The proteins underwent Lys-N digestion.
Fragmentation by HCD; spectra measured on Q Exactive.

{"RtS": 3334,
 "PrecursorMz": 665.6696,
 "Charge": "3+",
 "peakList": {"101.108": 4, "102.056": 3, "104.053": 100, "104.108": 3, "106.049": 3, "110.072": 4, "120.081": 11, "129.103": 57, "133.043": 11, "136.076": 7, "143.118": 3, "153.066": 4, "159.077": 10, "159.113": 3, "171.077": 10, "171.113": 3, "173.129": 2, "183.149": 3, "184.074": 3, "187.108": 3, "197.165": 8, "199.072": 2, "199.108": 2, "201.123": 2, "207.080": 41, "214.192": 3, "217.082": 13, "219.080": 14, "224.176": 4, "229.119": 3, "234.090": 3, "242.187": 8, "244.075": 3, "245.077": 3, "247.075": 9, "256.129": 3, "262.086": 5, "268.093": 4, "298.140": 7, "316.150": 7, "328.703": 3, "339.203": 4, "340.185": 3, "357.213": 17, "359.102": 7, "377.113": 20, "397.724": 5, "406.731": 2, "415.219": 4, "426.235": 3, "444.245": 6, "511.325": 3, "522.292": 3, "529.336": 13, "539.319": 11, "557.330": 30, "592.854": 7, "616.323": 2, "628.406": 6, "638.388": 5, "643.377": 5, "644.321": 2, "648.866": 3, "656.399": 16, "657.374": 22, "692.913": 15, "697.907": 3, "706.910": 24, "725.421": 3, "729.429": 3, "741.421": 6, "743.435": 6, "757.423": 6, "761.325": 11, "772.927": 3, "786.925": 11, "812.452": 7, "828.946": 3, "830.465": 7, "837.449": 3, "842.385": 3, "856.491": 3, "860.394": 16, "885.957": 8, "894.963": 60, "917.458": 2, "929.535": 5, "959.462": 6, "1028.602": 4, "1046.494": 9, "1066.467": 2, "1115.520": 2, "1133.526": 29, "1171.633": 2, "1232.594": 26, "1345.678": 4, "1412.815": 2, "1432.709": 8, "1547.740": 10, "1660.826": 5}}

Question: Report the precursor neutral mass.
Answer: 1993.987 Da, where the mass equals 3 times (m/z − 1.00728).

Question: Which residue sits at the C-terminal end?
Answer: Glycine, symbol G.

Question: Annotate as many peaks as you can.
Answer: {"a1": 101.108, "imm E": 102.056, "imm M": 104.053, "imm C(cam)": 133.043, "int(VS-CO)": 159.113, "int(SI-CO)": 173.129, "int(VS)": 187.108, "int(TD-H2O)": 199.072, "int(SI)": 201.123, "y2": 207.080, "a2": 214.192, "int(TD)": 217.082, "int(DM-CO)": 219.080, "b2-H2O": 224.176, "int(LD)": 229.119, "int(C[Carbamidomethyl]T-CO)": 234.090, "b2": 242.187, "int(C[Carbamidomethyl]T-H2O)": 244.075, "int(DM)": 247.075, "int(C[Carbamidomethyl]T)": 262.086, "int(LDS-H2O)": 298.140, "int(LDS)": 316.150, "b6++": 328.703, "b3-H2O": 339.203, "b3-NH3": 340.185, "b3": 357.213, "int(C[Carbamidomethyl]TD-H2O)": 359.102, "int(C[Carbamidomethyl]TD)": 377.113, "b8-H2O++": 406.731, "int(DSIV)": 415.219, "b4-H2O": 426.235, "b4": 444.245, "a5": 529.336, "b5-H2O": 539.319, "b5": 557.330, "b11++": 592.854, "a6": 628.406, "b6-H2O": 638.388, "b12-NH3++": 648.866, "b6": 656.399, "b12++": 657.374, "b13-H2O++": 697.907, "b13++": 706.910, "b7-H2O": 725.421, "b7": 743.435, "b14++": 786.925, "b8-H2O": 812.452, "b8": 830.465, "b15++": 837.449, "b16-H2O++": 885.957, "b16++": 894.963, "b9": 929.535, "b10": 1028.602, "y9": 1066.467, "b13": 1412.815}

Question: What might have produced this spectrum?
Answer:
  KLDSIVSSVVREVC[Carbamidomethyl]TDMG: very high